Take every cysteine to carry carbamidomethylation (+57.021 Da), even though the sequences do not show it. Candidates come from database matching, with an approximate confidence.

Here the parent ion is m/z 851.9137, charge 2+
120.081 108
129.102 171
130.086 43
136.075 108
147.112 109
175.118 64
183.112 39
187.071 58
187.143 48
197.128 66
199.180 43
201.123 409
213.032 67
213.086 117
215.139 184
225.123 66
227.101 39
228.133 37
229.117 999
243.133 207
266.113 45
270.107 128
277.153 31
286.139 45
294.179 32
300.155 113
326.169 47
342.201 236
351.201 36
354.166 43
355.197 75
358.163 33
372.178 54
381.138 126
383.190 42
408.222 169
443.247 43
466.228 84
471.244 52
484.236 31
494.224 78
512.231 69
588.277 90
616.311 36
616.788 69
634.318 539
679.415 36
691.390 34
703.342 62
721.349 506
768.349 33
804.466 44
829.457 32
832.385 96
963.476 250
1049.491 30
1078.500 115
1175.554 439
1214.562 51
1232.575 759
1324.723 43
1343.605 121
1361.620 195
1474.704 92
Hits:
#1 VELEGPDIESPEGGFK (prob. 0.99)
Mods: none
Molecular formula: C75H115N17O28
Calculated monoisotopic mass: 1701.8097 Da
Explained intensity: 84%
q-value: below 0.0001
From protein: AHNAK nucleoprotein (ahnak, F1QZ50)
Neutral mass: 1701.813 Da
Annotation: 120.081 F immonium; 129.102 y1-H2O; 130.086 y1-NH3; 147.112 y1; 187.071 internal EG; 201.123 a2; 213.086 internal PD; 215.139 internal EL-CO; 225.123 internal EL-H2O; 227.101 internal PE; 229.117 b2; 243.133 internal EL; 270.107 internal GPD; 277.153 y2-NH3; 294.179 y2; 300.155 internal LEG; 326.169 internal PDI; 342.201 b3; 351.201 y3; 354.166 internal ELE-H2O; 372.178 internal ELE; 383.190 internal GPDI; 408.222 y4; 443.247 a4; 471.244 b4; 588.277 y11++; 616.311 y6-H2O; 616.788 y12++; 634.318 y6; 703.342 y7-H2O; 721.349 y7; 832.385 y8-H2O; 963.476 y9; 1078.500 y10; 1175.554 y11; 1214.562 y12-H2O; 1232.575 y12; 1343.605 y13-H2O; 1361.620 y13; 1474.704 y14

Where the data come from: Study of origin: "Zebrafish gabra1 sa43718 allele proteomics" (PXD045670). Sample from Danio rerio. Conditions of this sample: material: whole brain homogenate. Proteolysis was carried out with trypsin. For these measurements the instrument was Q Exactive.